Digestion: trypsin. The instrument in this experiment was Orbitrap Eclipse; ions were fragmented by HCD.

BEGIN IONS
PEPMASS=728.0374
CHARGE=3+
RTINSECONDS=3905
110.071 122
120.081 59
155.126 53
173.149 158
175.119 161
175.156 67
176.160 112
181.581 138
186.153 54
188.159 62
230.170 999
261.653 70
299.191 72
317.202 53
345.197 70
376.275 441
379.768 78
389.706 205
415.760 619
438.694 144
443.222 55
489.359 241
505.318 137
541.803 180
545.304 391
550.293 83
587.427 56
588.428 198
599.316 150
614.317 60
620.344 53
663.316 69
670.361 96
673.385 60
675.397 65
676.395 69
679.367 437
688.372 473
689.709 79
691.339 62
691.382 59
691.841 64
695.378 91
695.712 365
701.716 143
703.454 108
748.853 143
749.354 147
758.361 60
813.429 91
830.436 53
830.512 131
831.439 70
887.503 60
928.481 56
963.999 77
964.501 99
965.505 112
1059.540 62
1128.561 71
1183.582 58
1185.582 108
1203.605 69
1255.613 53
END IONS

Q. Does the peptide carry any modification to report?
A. Yes, it is modified: a TMT 6/10/11-plex tag on the N-terminus, a TMT 6/10/11-plex tag on K1, phosphorylation on S7 and a TMT 6/10/11-plex tag on K12.

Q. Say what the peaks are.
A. 110.071 H immonium, 230.170 cleaved tag, 376.275 y1, 415.760 b3++, 489.359 y2, 541.803 b5++, 587.427 b1, 588.428 y3, 599.316 b6++, 691.339 b8-H3PO4++, 691.841 b8-H3PO4++ M+1, 695.378 p-H3PO4+++, 703.454 y4, 748.853 b9-H3PO4++, 749.354 y11-H3PO4++, 830.512 b3, 887.503 y6-H3PO4

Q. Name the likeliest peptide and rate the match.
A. [+229.1629]-K[+229.1629]QDHDDS[+79.9663]DDVLK[+229.1629]
Conf.: confident
Competing matches: none found

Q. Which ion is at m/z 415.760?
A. The annotation at m/z 415.760 is b3++, which stands for the first 3 residues (KQD), charge 2+.